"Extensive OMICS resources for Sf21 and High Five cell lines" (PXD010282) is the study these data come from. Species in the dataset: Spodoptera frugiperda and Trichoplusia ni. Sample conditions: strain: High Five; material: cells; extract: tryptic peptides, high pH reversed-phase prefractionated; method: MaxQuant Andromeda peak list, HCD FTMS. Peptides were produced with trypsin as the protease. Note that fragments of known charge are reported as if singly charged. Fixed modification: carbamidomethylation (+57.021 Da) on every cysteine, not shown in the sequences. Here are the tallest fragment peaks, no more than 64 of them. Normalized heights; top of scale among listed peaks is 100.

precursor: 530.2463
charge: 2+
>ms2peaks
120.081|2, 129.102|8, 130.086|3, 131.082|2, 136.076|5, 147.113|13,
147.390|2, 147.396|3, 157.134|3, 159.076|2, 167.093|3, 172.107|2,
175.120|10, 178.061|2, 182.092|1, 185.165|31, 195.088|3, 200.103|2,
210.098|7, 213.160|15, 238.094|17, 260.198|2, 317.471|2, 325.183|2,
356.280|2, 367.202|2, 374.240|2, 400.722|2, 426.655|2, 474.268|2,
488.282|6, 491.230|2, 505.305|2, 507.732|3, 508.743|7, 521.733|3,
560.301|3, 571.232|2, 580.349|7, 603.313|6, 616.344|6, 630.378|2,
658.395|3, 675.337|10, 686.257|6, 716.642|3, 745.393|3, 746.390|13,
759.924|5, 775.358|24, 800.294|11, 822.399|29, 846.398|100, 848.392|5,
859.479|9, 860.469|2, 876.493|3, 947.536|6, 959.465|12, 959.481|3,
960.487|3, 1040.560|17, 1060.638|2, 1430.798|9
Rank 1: (carb)-GHFDADNIK
Conf.: 85%
Next best: none of these - 15%
Elemental formula: C45H66N14O16
Error: -0.1 ppm
Explained intensity: 27%
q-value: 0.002
Neutral mass: 1058.478 Da
Identified fragments:
y1 147.113
y2 260.198
y3 374.240
y5 560.301
y6 675.337
y7 822.399
y8 959.465
b2 238.094
b5 571.232
b6 686.257
b7 800.294
y1-H2O 129.102
y1-NH3 130.086
a2 210.098
p-NH3++ 521.733
F immonium 120.081